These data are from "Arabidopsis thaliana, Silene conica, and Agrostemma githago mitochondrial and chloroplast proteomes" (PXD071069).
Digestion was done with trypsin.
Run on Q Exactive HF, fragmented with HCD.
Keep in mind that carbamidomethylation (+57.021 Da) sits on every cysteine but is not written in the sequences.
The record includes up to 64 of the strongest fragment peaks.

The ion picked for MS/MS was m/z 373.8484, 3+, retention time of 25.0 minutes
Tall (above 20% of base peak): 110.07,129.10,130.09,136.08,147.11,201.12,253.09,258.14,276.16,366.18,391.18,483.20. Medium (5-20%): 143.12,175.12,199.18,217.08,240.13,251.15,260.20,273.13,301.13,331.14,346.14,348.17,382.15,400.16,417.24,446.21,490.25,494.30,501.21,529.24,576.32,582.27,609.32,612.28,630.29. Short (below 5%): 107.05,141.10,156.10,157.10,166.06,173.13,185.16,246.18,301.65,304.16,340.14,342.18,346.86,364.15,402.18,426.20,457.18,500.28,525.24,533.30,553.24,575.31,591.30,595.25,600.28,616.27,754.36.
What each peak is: 110.07 [imm H] | 147.11 [y1] | 129.10 [y1-H2O] | 130.09 [y1-NH3] | 258.14 [y2-H2O] | 391.18 [y3] | 276.16 [y2] | 201.12 [a2] | 366.18 [b3] | 136.08 [imm Y] | 301.13 [int HY] | 630.29 [b5] | 490.25 [y4] | 612.28 [b5-H2O] | 529.24 [b4] | 251.15 [int IH] | 348.17 [b3-H2O] | 273.13 [int HY-CO] | 446.21 [y7++] | 754.36 [y6] | 402.18 [int HYT] | 591.30 [y5]
Interpretation: DIHYTVDEK
Conf.: 99%
Other contenders: none
Monoisotopic mass: 1118.5244 Da
Mass error: -0.9 ppm
Matched intensity: 67%
Neutral mass: 1118.523 Da